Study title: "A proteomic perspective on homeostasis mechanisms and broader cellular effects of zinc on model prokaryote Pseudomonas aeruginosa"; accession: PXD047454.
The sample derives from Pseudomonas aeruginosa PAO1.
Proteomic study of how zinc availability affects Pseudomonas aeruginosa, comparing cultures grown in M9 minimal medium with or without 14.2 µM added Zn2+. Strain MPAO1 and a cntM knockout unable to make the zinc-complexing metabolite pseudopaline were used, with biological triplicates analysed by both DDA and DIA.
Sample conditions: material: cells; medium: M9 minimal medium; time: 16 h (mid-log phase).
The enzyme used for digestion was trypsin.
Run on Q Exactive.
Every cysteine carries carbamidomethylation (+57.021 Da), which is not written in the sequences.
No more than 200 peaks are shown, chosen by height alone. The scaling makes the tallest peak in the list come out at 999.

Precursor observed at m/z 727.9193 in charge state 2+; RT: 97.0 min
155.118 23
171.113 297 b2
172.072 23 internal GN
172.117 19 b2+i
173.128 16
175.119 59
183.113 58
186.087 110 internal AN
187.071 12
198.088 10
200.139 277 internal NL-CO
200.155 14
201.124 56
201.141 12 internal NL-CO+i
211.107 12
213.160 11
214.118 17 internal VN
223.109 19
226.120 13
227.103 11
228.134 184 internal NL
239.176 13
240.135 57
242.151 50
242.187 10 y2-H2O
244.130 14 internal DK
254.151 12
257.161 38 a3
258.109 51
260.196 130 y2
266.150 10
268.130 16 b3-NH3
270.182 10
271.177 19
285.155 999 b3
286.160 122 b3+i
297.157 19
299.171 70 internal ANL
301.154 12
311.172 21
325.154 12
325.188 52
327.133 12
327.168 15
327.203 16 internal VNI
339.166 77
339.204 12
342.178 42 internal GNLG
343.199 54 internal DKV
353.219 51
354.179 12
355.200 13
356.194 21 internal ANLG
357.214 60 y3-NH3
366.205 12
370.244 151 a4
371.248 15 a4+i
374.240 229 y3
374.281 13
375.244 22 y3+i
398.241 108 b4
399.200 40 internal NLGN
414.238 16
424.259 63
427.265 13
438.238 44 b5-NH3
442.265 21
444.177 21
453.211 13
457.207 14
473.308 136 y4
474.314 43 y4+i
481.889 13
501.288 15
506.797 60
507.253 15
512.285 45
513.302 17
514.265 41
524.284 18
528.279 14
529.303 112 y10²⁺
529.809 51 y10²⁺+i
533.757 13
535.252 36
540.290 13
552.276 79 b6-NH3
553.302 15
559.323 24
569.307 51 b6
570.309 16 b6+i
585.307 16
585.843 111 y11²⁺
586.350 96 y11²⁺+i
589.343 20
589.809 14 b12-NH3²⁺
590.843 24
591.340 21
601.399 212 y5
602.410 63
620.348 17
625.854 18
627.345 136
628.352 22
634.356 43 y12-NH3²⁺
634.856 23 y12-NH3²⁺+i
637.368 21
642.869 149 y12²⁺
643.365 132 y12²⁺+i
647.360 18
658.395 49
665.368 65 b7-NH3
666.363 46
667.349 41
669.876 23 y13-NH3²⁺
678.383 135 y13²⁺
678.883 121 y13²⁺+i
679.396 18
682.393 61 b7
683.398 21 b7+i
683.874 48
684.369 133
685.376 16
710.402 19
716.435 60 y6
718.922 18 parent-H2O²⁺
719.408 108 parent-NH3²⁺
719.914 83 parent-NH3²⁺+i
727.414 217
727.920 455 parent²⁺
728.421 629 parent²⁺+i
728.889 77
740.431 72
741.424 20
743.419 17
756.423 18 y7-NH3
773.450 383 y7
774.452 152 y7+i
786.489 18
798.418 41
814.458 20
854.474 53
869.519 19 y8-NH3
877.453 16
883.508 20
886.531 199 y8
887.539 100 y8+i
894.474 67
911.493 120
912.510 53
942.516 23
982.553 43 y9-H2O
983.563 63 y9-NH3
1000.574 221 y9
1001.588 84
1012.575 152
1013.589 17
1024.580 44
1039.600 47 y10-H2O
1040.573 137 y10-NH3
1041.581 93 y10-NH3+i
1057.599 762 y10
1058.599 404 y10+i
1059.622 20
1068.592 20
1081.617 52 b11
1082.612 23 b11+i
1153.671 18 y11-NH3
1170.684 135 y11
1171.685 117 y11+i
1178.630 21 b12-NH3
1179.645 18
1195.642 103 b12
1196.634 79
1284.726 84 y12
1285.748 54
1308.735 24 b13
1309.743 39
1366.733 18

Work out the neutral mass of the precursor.
1453.824 Da, where the mass equals 2 times (m/z − 1.00728).

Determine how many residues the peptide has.
Residues: 14.

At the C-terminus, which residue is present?
Lysine (K)

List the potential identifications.
VANLGNLGDKVNIK (prob. 99%)